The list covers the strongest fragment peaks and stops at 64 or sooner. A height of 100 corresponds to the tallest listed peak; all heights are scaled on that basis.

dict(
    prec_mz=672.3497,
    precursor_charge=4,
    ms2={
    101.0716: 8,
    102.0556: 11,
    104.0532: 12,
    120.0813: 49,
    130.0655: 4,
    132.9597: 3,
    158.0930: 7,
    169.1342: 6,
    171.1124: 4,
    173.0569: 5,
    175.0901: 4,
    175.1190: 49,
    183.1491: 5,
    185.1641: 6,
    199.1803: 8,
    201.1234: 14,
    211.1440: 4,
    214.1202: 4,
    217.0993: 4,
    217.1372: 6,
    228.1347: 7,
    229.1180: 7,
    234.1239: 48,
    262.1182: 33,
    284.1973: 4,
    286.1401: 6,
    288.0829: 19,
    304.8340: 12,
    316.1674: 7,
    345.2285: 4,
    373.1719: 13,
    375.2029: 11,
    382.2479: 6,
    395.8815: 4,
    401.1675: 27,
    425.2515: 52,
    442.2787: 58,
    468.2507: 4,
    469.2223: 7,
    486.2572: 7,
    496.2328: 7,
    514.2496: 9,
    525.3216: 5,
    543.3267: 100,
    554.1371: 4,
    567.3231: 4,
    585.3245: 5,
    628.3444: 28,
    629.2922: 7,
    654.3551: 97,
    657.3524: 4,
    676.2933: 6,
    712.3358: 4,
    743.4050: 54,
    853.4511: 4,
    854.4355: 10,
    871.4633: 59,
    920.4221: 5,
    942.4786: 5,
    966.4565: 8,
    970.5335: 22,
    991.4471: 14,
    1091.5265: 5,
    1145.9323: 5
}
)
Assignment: NFIGDEPFAVLLGDDIVQAETPGLR 99%
Modified residues: none | Chemical formula: C121H188N30O39 | Theoretical neutral mass: 2685.3650 Da | Share of listed intensity explained: 79% | Bond coverage: 12 of 24 | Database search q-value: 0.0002 | From protein: UTP--glucose-1-phosphate uridylyltransferase (gtaB, Q05852) | Observed mass: 2685.370 Da | Order not shown by the fragments: N1-F2, G4-E6, P7-F8, V10-I16, A19-E20, G23-L24
What each peak is:
101.0716,immonium Q
102.0556,immonium E
120.0813,immonium F
158.0930,y1-NH3
171.1124,int IG
173.0569,int GD
175.1190,y1
201.1234,int DI-CO
228.1347,int VQ
229.1180,int DI
234.1239,a2
262.1182,b2
284.1973,int AVL
286.1401,int IGD
288.0829,int GDD
316.1674,int PFA
345.2285,y3
375.2029,b3
401.1675,int LGDD
425.2515,y4-NH3
442.2787,y4
525.3216,y5-H2O
543.3267,y5
654.3551,y6-H2O
676.2933,b6
743.4050,y7
853.4511,y8-H2O
854.4355,y8-NH3
871.4633,y8
920.4221,b8
970.5335,y9
991.4471,b9

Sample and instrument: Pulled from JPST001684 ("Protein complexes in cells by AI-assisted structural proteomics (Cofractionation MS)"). Species: Bacillus subtilis subsp. subtilis str. 168. Proteolysis was carried out with trypsin. Source instrument: Q Exactive.